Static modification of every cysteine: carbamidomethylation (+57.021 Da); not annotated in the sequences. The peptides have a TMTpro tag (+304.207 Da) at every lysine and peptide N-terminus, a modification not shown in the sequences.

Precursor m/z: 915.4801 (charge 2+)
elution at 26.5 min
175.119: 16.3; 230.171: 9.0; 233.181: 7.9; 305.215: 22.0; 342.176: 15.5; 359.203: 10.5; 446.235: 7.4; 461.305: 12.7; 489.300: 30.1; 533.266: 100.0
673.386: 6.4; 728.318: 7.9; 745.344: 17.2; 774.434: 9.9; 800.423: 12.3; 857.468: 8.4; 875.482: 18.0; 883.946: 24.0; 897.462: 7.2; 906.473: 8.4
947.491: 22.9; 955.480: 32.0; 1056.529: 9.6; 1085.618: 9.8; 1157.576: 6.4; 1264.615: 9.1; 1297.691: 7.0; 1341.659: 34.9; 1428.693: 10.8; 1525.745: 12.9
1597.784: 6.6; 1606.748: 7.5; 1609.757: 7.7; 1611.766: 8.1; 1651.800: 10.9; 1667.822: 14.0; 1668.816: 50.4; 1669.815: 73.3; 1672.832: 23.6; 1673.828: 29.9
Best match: PSPSTTPLPDSSPSR
Confidence: secure, 99%
Alternatives: n/a
Mods: only the fixed ones
Theoretical neutral mass: 1828.9491 Da
Share of listed intensity explained: 54%
Backbone bonds with an ion: 10 of 14
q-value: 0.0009
Species: Homo sapiens
Observed mass: 1828.946 Da
Residues whose order the peaks leave open: P3-S4, P7-L8, P9-D10, P13-S14
Annotation:
y1: 175.12
intact tag: 305.22
y3-NH3: 342.18
y3: 359.20
y4: 446.24
a2: 461.31
b2: 489.30
y5: 533.27
b4: 673.39
y7-NH3: 728.32
y7: 745.34
b5: 774.43
b6-H2O: 857.47
b6: 875.48
prec-H2O 2+: 906.47
y9: 955.48
y10: 1056.53
b8: 1085.62
y11: 1157.58
b10: 1297.69
y13: 1341.66
y14: 1428.69

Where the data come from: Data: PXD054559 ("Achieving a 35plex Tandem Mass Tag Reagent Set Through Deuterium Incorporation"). This one is from Homo sapiens. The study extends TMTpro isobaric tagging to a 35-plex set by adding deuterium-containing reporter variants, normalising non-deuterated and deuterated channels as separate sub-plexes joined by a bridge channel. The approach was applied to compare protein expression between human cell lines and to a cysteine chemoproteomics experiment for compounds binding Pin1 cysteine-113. Conditions of this sample: material: cells. Proteins were proteolysed with trypsin. Tandem mass spectra were obtained by HCD.